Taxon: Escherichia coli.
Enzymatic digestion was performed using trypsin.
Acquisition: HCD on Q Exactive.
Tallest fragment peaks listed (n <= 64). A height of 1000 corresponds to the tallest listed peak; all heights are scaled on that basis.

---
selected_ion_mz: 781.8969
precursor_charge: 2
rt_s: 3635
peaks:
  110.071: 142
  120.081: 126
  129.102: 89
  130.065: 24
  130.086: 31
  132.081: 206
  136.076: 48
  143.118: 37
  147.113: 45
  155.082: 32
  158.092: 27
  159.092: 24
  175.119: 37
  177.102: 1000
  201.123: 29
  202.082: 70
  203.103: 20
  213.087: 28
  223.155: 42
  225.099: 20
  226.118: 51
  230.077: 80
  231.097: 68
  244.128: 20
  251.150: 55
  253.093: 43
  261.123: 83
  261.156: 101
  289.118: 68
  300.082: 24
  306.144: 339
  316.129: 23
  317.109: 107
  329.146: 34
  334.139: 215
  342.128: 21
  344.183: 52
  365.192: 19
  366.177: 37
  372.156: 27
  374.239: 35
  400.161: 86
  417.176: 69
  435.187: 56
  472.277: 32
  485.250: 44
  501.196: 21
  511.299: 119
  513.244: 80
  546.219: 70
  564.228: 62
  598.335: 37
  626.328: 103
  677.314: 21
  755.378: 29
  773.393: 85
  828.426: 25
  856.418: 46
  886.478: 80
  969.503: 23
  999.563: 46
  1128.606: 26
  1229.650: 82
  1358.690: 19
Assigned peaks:
y1 +K	147.11
y2 +N	261.16
y3 +I	374.24
y4 +H	511.30
y5 +D	626.33
y6 +F	773.39
y7 +I	886.48
y8 +I	999.56
y9 +E	1128.61
y10 +T	1229.65
y11 +E	1358.69
b2 +(cam)-FE	334.14
b3 +T	435.19
b4 +E	564.23
b5 +I	677.31
y1-H2O	129.10
y1-NH3	130.09
y2-NH3	244.13
y6-H2O	755.38
b2-H2O	316.13
b3-H2O	417.18
b4-H2O	546.22
a1	177.10
a2	306.14
int. ET-CO	203.10
int. ET-H2O	213.09
int. HI-CO	223.16
int. DH-CO	225.10
int. ET	231.10
int. HI	251.15
int. DH	253.09
int. TEI	344.18
int. HIN	365.19
int. DHI	366.18
int. FDH	400.16
int. IFDH	513.24
imm H	110.07
imm F	120.08
Match: (cam)-FETEIIFDHINK
Match confidence: probable, 85%
Other candidates: none of these, unlikely, 15%
Mods: carbamidomethylation on the N-terminus
Elemental formula: C72H107N17O22
Error: +1.0 ppm
Intensity explained: 74%
Organism: Escherichia coli
Measured neutral mass: 1561.779 Da